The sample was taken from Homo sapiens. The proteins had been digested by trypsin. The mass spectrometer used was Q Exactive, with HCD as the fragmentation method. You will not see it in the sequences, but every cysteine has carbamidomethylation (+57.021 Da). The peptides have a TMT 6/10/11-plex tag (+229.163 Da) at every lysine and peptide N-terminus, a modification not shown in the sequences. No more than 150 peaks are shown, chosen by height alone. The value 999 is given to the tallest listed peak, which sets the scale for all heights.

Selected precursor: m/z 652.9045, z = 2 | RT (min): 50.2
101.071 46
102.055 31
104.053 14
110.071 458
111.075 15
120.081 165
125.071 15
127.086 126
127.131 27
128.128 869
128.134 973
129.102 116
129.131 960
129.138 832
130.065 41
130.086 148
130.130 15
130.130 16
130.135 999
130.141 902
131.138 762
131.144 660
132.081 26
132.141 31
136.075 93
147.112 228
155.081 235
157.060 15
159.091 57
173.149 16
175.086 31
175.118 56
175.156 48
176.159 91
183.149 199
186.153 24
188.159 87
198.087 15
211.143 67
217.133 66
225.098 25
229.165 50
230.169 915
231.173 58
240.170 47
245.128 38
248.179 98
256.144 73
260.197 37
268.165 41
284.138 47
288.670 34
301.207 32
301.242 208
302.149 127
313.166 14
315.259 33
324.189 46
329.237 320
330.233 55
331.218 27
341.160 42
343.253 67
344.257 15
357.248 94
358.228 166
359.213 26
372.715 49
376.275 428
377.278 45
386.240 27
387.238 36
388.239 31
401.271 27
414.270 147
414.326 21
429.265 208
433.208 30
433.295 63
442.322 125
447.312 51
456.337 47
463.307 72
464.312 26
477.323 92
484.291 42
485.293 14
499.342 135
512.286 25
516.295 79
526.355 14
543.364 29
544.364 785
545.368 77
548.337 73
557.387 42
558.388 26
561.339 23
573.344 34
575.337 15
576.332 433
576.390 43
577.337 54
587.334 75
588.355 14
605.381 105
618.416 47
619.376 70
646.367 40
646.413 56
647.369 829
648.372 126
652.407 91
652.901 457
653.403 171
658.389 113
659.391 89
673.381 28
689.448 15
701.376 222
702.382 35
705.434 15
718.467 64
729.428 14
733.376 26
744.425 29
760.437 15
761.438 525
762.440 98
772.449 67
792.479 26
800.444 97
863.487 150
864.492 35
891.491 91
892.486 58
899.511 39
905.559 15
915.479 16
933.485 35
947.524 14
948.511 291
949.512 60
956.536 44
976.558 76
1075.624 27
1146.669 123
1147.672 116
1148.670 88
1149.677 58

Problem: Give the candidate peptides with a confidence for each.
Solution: VLGFDPAK, probability 99%

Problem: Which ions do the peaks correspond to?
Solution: y1 +K at 376.275 | y2 +A at 447.312 | y3 +P at 544.364 | y6 +GFD at 863.487 | y7 +L at 976.558 | b1 +V at 329.237 | b2 +L at 442.322 | b3 +G at 499.342 | b4 +F at 646.413 | b5 +D at 761.438 | y3-H2O at 526.355 | a1 at 301.242 | a2 at 414.326 | a4 at 618.416 | prec++ at 652.901 | int LGFD at 433.208 | immonium F at 120.081 | tag ion at 230.169 | reporter ion at 127.131 | reporter ion at 128.128 | reporter ion at 128.134 | reporter ion at 129.131 | reporter ion at 129.138 | reporter ion at 130.130 | reporter ion at 130.130 | reporter ion at 130.135 | reporter ion at 130.141 | reporter ion at 131.138 | reporter ion at 131.144 | reporter ion M+1 at 132.141 | tag ion M+1 at 231.173 | y1 M+1 at 377.278 | y3 M+1 at 545.368 | prec++ M+1 at 653.403 | b5 M+1 at 762.440 | y6 M+1 at 864.492